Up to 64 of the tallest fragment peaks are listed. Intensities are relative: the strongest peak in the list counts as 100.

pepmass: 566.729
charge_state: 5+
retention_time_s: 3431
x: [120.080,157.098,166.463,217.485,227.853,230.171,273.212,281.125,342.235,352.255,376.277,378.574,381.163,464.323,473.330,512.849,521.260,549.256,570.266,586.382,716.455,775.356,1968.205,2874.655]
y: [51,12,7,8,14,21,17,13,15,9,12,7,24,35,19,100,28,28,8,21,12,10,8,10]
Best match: (tmt)-C(triox)PAPELLGGPSVFLFPPK(tmt)PK(tmt), 0.40; or another sequence or form, 0.60
Neutral mass: 2828.609 Da
Annotation:
ion	m/z
imm F	120.080
whole tag	230.171
y5+++	342.235
y1	376.277
b1	381.163
y4++	464.323
y2	473.330
y5++	512.849
a3	521.260
b3	549.256
y6++	586.382
y8++	716.455
b5	775.356

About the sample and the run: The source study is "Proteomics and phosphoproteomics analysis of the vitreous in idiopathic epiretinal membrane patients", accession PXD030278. The sample was obtained from Homo sapiens. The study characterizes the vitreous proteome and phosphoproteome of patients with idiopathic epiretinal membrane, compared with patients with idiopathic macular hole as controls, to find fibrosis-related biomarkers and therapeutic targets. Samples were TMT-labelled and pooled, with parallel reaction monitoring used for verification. Conditions of this sample: material: vitreous humor. Cleavage enzyme: trypsin. Run on Orbitrap Exploris 480, fragmented with HCD.